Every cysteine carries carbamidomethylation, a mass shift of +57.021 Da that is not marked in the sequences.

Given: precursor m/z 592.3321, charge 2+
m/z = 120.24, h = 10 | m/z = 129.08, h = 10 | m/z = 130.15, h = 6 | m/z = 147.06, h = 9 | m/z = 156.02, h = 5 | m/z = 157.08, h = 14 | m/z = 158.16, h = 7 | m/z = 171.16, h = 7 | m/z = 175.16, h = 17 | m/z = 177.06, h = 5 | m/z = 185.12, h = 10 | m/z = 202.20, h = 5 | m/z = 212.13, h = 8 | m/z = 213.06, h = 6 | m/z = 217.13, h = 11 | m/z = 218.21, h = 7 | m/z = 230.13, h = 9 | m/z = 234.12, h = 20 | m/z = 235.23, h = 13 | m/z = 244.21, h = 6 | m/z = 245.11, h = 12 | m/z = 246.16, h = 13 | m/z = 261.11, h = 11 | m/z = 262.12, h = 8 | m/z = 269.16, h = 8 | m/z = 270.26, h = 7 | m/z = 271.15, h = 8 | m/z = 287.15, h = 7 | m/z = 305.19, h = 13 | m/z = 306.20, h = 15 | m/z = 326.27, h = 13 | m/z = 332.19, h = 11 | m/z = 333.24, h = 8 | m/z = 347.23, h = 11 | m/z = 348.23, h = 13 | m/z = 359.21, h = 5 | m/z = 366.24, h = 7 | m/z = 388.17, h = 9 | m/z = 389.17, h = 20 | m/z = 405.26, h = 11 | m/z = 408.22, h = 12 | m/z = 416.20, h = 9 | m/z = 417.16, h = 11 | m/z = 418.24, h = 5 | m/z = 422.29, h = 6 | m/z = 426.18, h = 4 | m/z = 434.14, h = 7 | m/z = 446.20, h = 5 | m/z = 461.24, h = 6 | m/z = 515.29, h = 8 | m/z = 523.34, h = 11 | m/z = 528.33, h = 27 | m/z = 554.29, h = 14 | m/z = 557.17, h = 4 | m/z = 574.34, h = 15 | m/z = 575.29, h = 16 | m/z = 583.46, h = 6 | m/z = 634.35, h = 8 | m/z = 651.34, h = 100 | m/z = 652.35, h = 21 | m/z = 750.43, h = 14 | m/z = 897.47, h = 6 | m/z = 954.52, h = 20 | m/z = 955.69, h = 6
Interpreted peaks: 120.24 -> immonium F; 129.08 -> y1-18; 147.06 -> y1; 202.20 -> a2; 212.13 -> b2-18; 230.13 -> b2; 244.21 -> y2; 269.16 -> b3-18; 287.15 -> b3; 326.27 -> y6(2+); 416.20 -> b4-18; 417.16 -> b4-17; 434.14 -> b4; 515.29 -> b5-18; 528.33 -> y10(2+); 554.29 -> y5; 583.46 -> p-18(2+); 634.35 -> y6-17; 651.34 -> y6; 652.35 -> y6 iso1; 750.43 -> y7; 897.47 -> y8; 954.52 -> y9; 955.69 -> y9 iso1
Rank 1: QTGFVPPGRPK
Conf.: 99%
Mods: none | Formula: C54H86N16O14 | Monoisotopic mass: 1182.6509 Da | Precursor mass error: -1.1 ppm | Matched intensity: 47% | Bond coverage: 8 of 10 | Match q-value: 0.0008

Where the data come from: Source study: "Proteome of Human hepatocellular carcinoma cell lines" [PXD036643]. Origin (species): Homo sapiens. Conditions of this sample: run type: fraction series; strain: HCCLM3; material: cultured cells; health: hepatocellular carcinoma; medium: DMEM with 10% fetal bovine serum; extract: whole-cell lysate tryptic peptides, high-pH reversed-phase fractionated; fraction: 4. The protease used was trypsin. Which instrument and fragmentation? Q Exactive HF and HCD. Expect fragment mass errors of up to 0.5 m/z.